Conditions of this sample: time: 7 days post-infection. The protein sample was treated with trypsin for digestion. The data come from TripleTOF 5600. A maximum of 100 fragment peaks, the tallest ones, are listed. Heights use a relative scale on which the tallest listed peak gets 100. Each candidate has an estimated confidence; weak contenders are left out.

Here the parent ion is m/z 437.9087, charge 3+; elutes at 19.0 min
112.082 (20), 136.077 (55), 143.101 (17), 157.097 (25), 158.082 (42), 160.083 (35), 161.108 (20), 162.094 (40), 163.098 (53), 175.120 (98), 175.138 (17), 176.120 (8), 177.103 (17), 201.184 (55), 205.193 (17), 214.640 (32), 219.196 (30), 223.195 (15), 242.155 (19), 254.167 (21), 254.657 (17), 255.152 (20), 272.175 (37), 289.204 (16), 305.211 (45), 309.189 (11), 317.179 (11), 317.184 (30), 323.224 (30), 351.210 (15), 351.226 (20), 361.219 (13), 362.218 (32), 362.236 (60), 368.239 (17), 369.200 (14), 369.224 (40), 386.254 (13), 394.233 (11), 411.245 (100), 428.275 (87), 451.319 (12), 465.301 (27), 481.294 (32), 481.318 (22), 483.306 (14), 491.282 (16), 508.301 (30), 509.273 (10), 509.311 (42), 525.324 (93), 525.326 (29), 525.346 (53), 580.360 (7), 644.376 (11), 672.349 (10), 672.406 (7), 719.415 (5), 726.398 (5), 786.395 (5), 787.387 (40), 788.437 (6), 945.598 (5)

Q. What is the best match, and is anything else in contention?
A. (itraq8)-GFYDPPRR
Certainty: 90%
Alternative assignments: -

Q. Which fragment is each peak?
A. 175.12 is y(1) | 428.28 is y(3) | 214.64 is y(3)^2 | 525.33 is y(4) | 362.24 is b(1) | 509.31 is b(2) | 787.39 is b(4) | 411.25 is y(3)-NH3 | 508.30 is y(4)-NH3 | 254.66 is y(4)-NH3^2 | 786.40 is y(6)-NH3 | 491.28 is b(2)-H2O | 644.38 is a(3) | 136.08 is Imm-Y | 305.21 is intact tag

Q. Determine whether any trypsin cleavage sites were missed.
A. Total missed: 1 (after R7).